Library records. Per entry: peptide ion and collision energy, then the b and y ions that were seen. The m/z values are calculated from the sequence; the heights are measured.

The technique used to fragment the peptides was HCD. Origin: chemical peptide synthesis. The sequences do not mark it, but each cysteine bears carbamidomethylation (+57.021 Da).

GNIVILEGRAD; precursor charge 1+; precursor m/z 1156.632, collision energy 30
285.156,685 b(3)
384.224,896 b(4)
418.204,999 y(4)
497.308,587 b(5)
610.392,229 b(6)
739.435,187 b(7)
952.557,935 b(9)
1023.595,571 b(10)

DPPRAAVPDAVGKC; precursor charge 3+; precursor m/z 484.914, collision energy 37
179.048,576 y(1)
213.087,805 b(2)
232.120,14 y(4)^2+
233.624,11 b(4)^2+
269.143,56 b(5)^2+
304.661,213 b(6)^2+
307.143,338 y(2)
325.152,7 y(6)^2+
354.195,99 b(7)^2+
364.165,999 y(3)
373.679,479 y(7)^2+
402.722,25 b(8)^2+
463.233,362 y(4)
466.241,9 b(4)
534.270,412 y(5)
537.278,53 b(5)
608.315,407 b(6)
620.827,33 y(12)^2+
649.297,452 y(6)
707.383,417 b(7)
746.350,224 y(7)
804.436,161 b(8)
919.463,48 b(9)
990.500,21 b(10)

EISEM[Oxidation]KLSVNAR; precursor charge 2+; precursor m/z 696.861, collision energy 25
175.119,82 y(1)
243.134,95 b(2)
246.156,28 y(2)
360.199,109 y(3)
459.267,82 y(4)
467.761,176 y(8)^2+
532.282,110 y(9)^2+
546.299,366 y(5)
575.798,999 y(10)^2+
606.244,28 b(5)
632.340,220 y(11)^2+
659.383,391 y(6)
734.339,38 b(6)
787.478,222 y(7)
847.423,114 b(7)
934.514,193 y(8)
1063.556,28 y(9)
1150.589,168 y(10)

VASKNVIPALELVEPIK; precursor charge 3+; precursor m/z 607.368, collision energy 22
147.113,98 y(1)
171.113,69 b(2)
300.179,36 b(6)^2+
356.721,140 b(7)^2+
357.250,58 y(3)
405.248,92 b(8)^2+
440.766,139 b(9)^2+
470.789,54 y(8)^2+
486.292,134 y(4)
497.308,130 b(10)^2+
554.834,999 y(10)^2+
561.830,260 b(11)^2+
585.361,260 y(5)
599.351,364 b(6)
618.372,128 b(12)^2+
698.445,187 y(6)
712.435,605 b(7)
825.495,68 y(15)^2+
827.487,234 y(7)
880.525,180 b(9)
940.571,92 y(8)
993.609,48 b(10)
1011.608,43 y(9)
1108.661,383 y(10)

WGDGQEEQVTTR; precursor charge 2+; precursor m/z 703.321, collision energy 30
175.119,141 y(1)
244.108,201 b(2)
276.167,222 y(2)
359.135,148 b(3)
377.214,694 y(3)
416.156,114 b(4)
476.283,393 y(4)
544.215,57 b(5)
604.341,573 y(5)
733.384,708 y(6)
802.300,50 b(7)
862.427,999 y(7)
990.485,268 y(8)
1047.506,619 y(9)
1162.533,533 y(10)
1219.555,903 y(11)

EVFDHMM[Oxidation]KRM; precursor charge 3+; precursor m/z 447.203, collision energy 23
150.058,31 y(1)
229.118,69 b(2)
356.669,35 y(5)^2+
425.198,298 y(6)^2+
482.712,293 y(7)^2+
556.246,999 y(8)^2+
595.776,55 b(9)^2+
605.780,65 y(9)^2+